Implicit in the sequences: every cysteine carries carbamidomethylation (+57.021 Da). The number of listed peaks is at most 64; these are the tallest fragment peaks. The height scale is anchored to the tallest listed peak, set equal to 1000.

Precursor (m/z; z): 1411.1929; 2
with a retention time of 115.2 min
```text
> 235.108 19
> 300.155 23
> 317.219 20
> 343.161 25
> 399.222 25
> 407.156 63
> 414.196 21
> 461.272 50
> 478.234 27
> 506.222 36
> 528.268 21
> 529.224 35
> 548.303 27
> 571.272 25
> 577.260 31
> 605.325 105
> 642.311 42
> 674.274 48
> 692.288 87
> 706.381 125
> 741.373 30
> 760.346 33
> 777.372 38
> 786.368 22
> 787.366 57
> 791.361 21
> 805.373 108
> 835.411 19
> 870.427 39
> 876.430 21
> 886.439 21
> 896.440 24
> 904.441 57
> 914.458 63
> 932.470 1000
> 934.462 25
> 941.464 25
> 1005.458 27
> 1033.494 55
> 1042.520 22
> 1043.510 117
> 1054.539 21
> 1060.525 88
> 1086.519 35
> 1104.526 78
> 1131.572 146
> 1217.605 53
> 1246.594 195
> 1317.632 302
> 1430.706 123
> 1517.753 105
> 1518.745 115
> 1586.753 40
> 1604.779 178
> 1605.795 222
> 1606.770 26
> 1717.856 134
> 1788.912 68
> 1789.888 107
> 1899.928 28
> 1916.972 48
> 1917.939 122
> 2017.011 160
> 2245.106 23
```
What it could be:
  YAGDVADIVEALSSLADAQPETGSGSGLK | 99%
Modifications: none
Elemental formula: C120H193N31O47
Share of listed intensity explained: 87%
Bond coverage: 23 of 28
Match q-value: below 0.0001
Source protein: Glycoside hydrolase family 125 protein (SMACR_07631, A0A8S8ZT88)
Position in protein: 332-360
Taxon: Sordaria macrospora
Fragment assignments:
```text
> 235.108 19 b2+
> 300.155 23 int(ADI)
> 317.219 20 y3+
> 343.161 25 int(AGDV)
> 399.222 25 int(VADI)
> 407.156 63 b4+
> 414.196 21 none
> 461.272 50 y5+
> 478.234 27 none
> 506.222 36 b5+
> 528.268 21 none
> 529.224 35 int(PETGSG)
> 548.303 27 y6+
> 571.272 25 none
> 577.260 31 b6+
> 605.325 105 y7+
> 642.311 42 none
> 674.274 48 b7-H2O+
> 692.288 87 b7+
> 706.381 125 y8+
> 741.373 30 none
> 760.346 33 none
> 777.372 38 none
> 786.368 22 none
> 787.366 57 b8-H2O+
> 791.361 21 none
> 805.373 108 b8+
> 835.411 19 y9+
> 870.427 39 none
> 876.430 21 none
> 886.439 21 b9-H2O+
> 896.440 24 none
> 904.441 57 b9+
> 914.458 63 y10-H2O+
> 932.470 1000 y10+
> 934.462 25 none
> 941.464 25 none
> 1005.458 27 none
> 1033.494 55 b10+
> 1042.520 22 y11-H2O+
> 1043.510 117 y11-NH3+
> 1054.539 21 none
> 1060.525 88 y11+
> 1086.519 35 b11-H2O+
> 1104.526 78 b11+
> 1131.572 146 y12+
> 1217.605 53 b12+
> 1246.594 195 y13+
> 1317.632 302 y14+
> 1430.706 123 y15+
> 1517.753 105 y16+
> 1518.745 115 y16+ 13C
> 1586.753 40 y17-H2O+
> 1604.779 178 y17+
> 1605.795 222 y17+ 13C
> 1606.770 26 none
> 1717.856 134 y18+
> 1788.912 68 y19+
> 1789.888 107 none
> 1899.928 28 y20-H2O+
> 1916.972 48 none
> 1917.939 122 y20+
> 2017.011 160 y21+
> 2245.106 23 y23+
```

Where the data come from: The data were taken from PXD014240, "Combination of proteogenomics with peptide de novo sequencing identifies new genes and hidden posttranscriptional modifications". The sample analysed here came from Sordaria macrospora. Recorded for this sample: strain: R19027 (wild type); genotype: wild type; genome: PRJNA391581; material: mycelium; time: 7 days; medium: BMM liquid medium; method: trypsin digestion, pH 8. For digestion, trypsin was used.